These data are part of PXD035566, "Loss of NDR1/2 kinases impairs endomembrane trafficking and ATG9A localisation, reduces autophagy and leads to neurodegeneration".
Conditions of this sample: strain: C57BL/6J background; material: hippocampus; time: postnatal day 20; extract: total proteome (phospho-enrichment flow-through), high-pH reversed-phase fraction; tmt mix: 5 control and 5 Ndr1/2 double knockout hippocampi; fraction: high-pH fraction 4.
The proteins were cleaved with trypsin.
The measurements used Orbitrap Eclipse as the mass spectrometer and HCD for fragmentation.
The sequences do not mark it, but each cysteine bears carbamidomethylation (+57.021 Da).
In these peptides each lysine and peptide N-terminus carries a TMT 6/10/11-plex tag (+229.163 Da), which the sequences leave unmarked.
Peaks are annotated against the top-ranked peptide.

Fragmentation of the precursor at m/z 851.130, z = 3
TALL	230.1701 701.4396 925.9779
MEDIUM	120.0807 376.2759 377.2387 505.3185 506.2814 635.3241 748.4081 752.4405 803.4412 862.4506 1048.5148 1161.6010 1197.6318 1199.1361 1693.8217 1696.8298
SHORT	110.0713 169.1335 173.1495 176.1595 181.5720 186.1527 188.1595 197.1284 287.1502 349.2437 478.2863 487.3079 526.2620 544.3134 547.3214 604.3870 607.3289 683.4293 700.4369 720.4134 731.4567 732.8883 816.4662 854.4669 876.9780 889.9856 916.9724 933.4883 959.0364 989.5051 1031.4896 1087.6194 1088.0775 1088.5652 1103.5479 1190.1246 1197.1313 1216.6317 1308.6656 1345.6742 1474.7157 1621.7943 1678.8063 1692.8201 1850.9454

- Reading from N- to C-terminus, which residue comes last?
  K, lysine.

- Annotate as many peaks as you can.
  y1 +K (376.2759), y2 +E (505.3185), y3 +V (604.3870), y4 +P (701.4396), y5 +D (816.4662), y8 +GTL (1087.6194), y8²⁺ (544.3134), y11²⁺ +LFR (752.4405), y15²⁺ (959.0364), y17²⁺ +EE (1088.0775), b1 +F (377.2387), b2 +E (506.2814), b3 +E (635.3241), b4 +L (748.4081), b5 +N (862.4506), b6 +A (933.4883), b7 +D (1048.5148), b8 +L (1161.6010), b9 +F (1308.6656), b10²⁺ +R (732.8883), b14 (1850.9454), b14²⁺ (925.9779), b17²⁺ +PVE (1088.5652), y2-H2O (487.3079), y4-H2O (683.4293), b7-NH3 (1031.4896), b14-H2O²⁺ (916.9724), a1 (349.2437), a2 (478.2863), a3 (607.3289), a4 (720.4134), internal-PV-CO (169.1335), internal-PV (197.1284), F immonium (120.0807), intact tag (230.1701)

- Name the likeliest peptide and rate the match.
    FEELNADLFRGTLDPVEK (confidence 99%)

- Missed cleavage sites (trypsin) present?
  Yes: after R10 (1 in all).

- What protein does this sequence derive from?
  Heat shock cognate 71 kDa protein (Hspa8, P63017), residues 302 to 319.

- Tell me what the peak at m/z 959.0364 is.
  You are looking at y15²⁺ at m/z 959.0364, which corresponds to the last 15 residues (LNADLFRGTLDPVEK), charge 2+.

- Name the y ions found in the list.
  y1, y2, y3, y4, y5, y8, y11, y15 and y17.